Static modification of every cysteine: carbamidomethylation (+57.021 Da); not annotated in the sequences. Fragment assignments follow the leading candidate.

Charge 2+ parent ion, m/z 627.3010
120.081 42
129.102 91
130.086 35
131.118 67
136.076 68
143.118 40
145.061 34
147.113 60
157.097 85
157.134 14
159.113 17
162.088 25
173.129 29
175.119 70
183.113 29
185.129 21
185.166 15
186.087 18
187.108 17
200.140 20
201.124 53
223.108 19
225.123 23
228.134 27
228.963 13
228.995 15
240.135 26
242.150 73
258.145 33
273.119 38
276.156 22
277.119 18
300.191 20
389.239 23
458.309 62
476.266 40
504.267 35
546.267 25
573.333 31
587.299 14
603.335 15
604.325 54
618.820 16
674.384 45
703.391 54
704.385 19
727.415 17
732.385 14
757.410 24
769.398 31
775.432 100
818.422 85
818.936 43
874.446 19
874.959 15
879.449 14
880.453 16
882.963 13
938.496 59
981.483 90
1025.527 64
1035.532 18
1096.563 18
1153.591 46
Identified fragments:
y1	175.119
y4	476.266
y5	604.325
y6	703.391
y7	818.422
y8	981.483
b2	145.061
b3	273.119
y5-NH3	587.299
y9-H2O++	546.267
immonium Y	136.076
Interpretation: SGQYDVQGLMR (99%)
Molecular formula: C52H84N16O18S | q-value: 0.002 | Precursor neutral mass: 1252.587 Da | Cleavage: one end was not made by the enzyme

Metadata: Sample details: organism: Metallosphaera javensis; material: whole cells; treatment: none (host monoculture). Protease for the digest: trypsin. Precursors were fragmented using HCD; instrument: Orbitrap Exploris 480.